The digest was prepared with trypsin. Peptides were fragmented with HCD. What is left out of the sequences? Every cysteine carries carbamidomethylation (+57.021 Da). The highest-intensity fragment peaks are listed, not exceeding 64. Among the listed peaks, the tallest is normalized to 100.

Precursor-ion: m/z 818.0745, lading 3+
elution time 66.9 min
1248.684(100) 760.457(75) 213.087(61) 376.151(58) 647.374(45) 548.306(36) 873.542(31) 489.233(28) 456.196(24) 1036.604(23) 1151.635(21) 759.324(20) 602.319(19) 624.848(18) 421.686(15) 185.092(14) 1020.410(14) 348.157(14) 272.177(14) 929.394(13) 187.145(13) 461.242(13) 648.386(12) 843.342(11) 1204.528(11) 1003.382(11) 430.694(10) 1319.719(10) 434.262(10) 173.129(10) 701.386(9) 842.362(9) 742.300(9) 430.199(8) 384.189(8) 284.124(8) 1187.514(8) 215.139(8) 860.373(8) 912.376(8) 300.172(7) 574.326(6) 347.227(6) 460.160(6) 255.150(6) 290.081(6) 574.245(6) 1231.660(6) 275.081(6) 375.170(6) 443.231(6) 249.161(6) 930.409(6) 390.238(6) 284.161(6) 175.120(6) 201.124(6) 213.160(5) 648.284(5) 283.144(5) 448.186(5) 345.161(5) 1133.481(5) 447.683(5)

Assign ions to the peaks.
m/z 347.227: y3
m/z 434.262: y4
m/z 548.306: y5
m/z 647.374: y6
m/z 760.457: y7
m/z 873.542: y8
m/z 1036.604: y9
m/z 1151.635: y10
m/z 1248.684: y11
m/z 624.848: y11(2+)
m/z 1319.719: y12
m/z 300.172: b2
m/z 574.245: b4
m/z 759.324: b6
m/z 860.373: b7
m/z 1020.410: b8
m/z 1133.481: b9
m/z 1204.528: b10
m/z 1231.660: y11-17
m/z 742.300: b6-17
m/z 842.362: b7-18
m/z 843.342: b7-17
m/z 1003.382: b8-17
m/z 272.177: a2
m/z 173.129: internal-TV-28
m/z 185.092: internal-PD-28
m/z 201.124: internal-TV
m/z 213.087: internal-PD
m/z 213.160: internal-LV
m/z 275.081: internal-NC
m/z 284.124: internal-APD
m/z 345.161: internal-CLA
m/z 375.170: internal-TCL
m/z 376.151: internal-PDY
m/z 390.238: internal-YIL
m/z 460.160: internal-NCGQ
m/z 489.233: internal-PDYI
m/z 602.319: internal-PDYIL
m/z 701.386: internal-PDYILV

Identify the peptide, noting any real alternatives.
WLNCGQTCLAPDYILVNSTVK [99%]

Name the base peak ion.
The identity of the m/z 1248.684 peak is y11: the last 11 residues (PDYILVNSTVK), charge 1+.

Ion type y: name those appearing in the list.
y3, y4, y5, y6, y7, y8, y9, y10, y11 and y12.

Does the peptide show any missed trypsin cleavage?
It has none.

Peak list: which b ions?
b2, b4, b6, b7, b8, b9 and b10.